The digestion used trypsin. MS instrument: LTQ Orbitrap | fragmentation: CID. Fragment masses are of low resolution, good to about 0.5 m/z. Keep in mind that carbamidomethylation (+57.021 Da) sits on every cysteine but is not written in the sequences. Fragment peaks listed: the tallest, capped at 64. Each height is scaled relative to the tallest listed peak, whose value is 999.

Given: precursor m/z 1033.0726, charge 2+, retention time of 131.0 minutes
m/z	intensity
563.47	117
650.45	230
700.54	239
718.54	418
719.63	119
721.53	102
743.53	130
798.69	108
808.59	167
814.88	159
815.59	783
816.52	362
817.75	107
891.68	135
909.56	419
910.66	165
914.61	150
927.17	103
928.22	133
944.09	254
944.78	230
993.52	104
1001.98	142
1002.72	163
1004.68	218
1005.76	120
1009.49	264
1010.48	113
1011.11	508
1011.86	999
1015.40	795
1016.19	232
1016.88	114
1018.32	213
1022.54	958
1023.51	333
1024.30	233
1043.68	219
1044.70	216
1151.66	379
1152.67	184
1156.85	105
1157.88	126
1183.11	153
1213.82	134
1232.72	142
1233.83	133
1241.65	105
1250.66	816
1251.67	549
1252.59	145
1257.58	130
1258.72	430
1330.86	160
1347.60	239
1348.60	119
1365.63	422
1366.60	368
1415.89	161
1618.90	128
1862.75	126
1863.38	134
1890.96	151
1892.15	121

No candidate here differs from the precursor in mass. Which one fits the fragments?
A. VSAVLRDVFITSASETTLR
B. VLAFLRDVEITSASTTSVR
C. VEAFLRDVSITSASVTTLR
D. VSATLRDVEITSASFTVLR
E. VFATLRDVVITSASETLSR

Choice B (VLAFLRDVEITSASTTSVR).

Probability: 0.99
What each peak is:
- 563.47: y5
- 650.45: y6
- 700.54: b6
- 721.53: y7
- 808.59: y8
- 815.59: b7
- 816.52: b7 isotope
- 891.68: y16^2+
- 909.56: y9
- 910.66: y9 isotope
- 914.61: b8
- 927.17: y17^2+
- 1022.54: y10
- 1023.51: y10 isotope
- 1043.68: b9
- 1151.66: y11
- 1152.67: y11 isotope
- 1156.85: b10
- 1232.72: y12-18
- 1233.83: y12-18 isotope
- 1250.66: y12
- 1251.67: y12 isotope
- 1365.63: y13
- 1366.60: y13 isotope
- 1415.89: b13
- 1890.96: b18
- 1892.15: b18 isotope